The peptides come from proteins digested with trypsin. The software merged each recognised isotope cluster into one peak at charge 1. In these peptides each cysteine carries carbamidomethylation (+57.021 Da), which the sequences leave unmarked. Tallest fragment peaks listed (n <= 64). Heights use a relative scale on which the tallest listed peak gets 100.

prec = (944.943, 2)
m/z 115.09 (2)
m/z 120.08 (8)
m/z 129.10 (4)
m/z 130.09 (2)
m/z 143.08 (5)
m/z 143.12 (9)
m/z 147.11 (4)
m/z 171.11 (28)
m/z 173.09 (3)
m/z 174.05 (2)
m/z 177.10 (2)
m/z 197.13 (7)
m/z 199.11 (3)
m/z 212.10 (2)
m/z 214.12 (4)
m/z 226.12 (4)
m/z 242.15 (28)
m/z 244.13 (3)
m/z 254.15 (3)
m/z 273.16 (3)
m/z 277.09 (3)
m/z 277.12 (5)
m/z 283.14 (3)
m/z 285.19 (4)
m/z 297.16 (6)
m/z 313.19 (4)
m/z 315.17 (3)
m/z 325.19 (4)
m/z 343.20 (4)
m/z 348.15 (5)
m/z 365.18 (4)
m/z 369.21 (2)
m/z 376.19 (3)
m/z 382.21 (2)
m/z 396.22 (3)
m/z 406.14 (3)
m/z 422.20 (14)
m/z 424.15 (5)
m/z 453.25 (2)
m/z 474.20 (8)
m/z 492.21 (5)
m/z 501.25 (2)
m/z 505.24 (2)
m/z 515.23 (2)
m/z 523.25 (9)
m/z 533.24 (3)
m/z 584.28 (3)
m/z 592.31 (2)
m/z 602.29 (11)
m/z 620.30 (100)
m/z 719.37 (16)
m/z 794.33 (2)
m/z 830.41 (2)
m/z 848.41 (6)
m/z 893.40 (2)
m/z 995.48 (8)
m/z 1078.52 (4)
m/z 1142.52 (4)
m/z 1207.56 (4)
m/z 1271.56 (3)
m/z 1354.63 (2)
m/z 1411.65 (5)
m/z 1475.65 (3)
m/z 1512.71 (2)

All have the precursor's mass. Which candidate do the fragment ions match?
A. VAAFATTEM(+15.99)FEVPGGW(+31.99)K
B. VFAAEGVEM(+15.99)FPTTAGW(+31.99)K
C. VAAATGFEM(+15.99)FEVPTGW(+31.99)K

It is C, VAAATGFEM(+15.99)FEVPTGW(+31.99)K. Number of matched b and y ions: 5 for A, 3 for B and 14 for C.

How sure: high, 90%
Fragment matches:
115.09 internal AA-CO
120.08 immonium F
129.10 y1-H2O
130.09 y1-NH3
143.08 internal AA
143.12 a2
147.11 y1
171.11 b2
173.09 internal AT
197.13 internal VP
199.11 internal PT
214.12 internal AAA
226.12 internal AAT-H2O
242.15 b3
244.13 internal AAT
277.09 internal EM(+15.99)
277.12 internal FE
285.19 a4
313.19 b4
315.17 internal AAAT
348.15 y2-NH3
365.18 y2
376.19 internal FEV
396.22 b5-H2O
406.14 internal FEM(+15.99)-H2O
422.20 y3
424.15 internal FEM(+15.99)
453.25 b6-H2O
474.20 internal PTGW(+31.99)
505.24 y4-H2O
523.25 y4
602.29 y5-H2O
620.30 y5
719.37 y6
830.41 y7-H2O
848.41 y7
995.48 y8
1078.52 y9-CH4SO
1142.52 y9
1207.56 y10-CH4SO
1271.56 y10
1354.63 y11-CH4SO
1411.65 y12-CH4SO
1475.65 y12
1512.71 y13-CH4SO